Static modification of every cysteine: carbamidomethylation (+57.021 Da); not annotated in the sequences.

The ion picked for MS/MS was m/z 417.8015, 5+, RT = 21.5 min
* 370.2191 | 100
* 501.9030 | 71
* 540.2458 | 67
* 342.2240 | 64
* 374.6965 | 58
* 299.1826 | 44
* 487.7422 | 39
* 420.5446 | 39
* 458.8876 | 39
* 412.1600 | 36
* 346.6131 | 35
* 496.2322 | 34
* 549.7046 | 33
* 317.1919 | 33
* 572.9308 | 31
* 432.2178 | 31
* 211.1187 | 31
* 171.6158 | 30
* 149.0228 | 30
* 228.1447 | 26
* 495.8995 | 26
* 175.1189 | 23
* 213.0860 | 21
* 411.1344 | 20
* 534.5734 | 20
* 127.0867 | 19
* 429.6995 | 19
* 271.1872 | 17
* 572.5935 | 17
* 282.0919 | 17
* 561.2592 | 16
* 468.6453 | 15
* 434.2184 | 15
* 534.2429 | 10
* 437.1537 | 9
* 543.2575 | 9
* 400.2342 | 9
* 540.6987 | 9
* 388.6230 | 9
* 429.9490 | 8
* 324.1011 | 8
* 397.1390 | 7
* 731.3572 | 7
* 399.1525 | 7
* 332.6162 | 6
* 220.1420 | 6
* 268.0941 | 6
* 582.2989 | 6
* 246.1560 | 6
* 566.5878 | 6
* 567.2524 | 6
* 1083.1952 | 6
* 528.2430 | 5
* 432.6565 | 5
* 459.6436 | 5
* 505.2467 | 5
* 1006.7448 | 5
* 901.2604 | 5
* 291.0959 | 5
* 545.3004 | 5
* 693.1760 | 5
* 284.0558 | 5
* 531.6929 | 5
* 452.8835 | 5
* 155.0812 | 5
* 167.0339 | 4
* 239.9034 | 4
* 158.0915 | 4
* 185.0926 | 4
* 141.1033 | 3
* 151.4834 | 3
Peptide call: ARAAPDEDREPESARMQR - firm
Mods: none
Chemical formula: C82H137N31O31S
Error: -5.1 ppm
Share of listed intensity explained: 55%
Bond coverage: 11 of 17
Protein match: AT-rich interactive domain-containing protein 3A (ARID3A, Q99856)
Peaks accounted for: 175.12 y1, 434.22 y3, 374.70 y6^2+, 487.74 y8^2+, 420.54 y10^3+, 458.89 y11^3+, 501.90 y12^3+, 540.25 y13^3+, 572.59 y14^3+, 228.14 b2, 299.18 b3, 370.22 b4, 582.30 b6, 158.09 y1-17, 731.36 y6-17, 543.26 y9-18^2+, 211.12 b2-17, 271.19 a3, 342.22 a4, 185.09 internal PD-28, 213.09 internal PD, 572.93 y14^3+ iso1

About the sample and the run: Source organism: Homo sapiens. Enzymatic digestion was performed using trypsin. The data were collected using HCD fragmentation.